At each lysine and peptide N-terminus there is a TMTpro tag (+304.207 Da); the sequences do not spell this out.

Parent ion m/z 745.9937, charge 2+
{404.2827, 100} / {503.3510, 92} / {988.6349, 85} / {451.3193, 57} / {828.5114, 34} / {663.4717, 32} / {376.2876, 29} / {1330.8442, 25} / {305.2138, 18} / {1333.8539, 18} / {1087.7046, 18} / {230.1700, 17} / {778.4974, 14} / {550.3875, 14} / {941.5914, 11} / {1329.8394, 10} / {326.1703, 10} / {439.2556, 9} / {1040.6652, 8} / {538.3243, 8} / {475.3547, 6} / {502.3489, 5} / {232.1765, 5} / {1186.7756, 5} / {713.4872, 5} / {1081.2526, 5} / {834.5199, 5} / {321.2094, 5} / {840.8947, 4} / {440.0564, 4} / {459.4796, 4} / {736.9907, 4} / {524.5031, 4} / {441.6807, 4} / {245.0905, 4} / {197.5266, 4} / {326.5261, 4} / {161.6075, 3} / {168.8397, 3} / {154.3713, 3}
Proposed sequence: VVPLDLVK
Match probability: 99%
Molecular formula: C58[13C]14H125N11[15N]4O17 | Monoisotopic mass: 1489.9729 Da | Mass error: -0.0 ppm | Matched intensity: 80% | Protein match: Solute carrier family 25 member 3 (Slc25a3, Q8VEM8) | Residues: 78-85 | Protein's organism: Mus musculus | Peptide ends: one end was not made by the enzyme | Order taken from the database: P3-L4
Fragment ions: b1 404.28 | b2 503.35 | y6 988.63 | y1 451.32 | b5 828.51 | y3 663.47 | a1 376.29 | intact tag 305.21 | y7 1087.70 | y4 778.50 | y2 550.39 | b6 941.59 | int. PLD 326.17 | int. PLDL 439.26 | b7 1040.67 | int. PLDLV 538.32 | a2 475.35 | b4 713.49 | p-H2O²⁺ 736.99

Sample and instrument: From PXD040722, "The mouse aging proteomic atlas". Taxon: Mus musculus. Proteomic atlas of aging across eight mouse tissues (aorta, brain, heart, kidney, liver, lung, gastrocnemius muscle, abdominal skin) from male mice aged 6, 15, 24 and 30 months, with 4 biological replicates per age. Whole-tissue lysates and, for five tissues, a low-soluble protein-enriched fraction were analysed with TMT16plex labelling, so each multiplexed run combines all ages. Sample conditions: strain: C57BL/6J; genotype: wild type; mixed in run: ages 6, 15, 24 and 30 months. Digestion enzyme: trypsin. Instrument used: Orbitrap Fusion Lumos.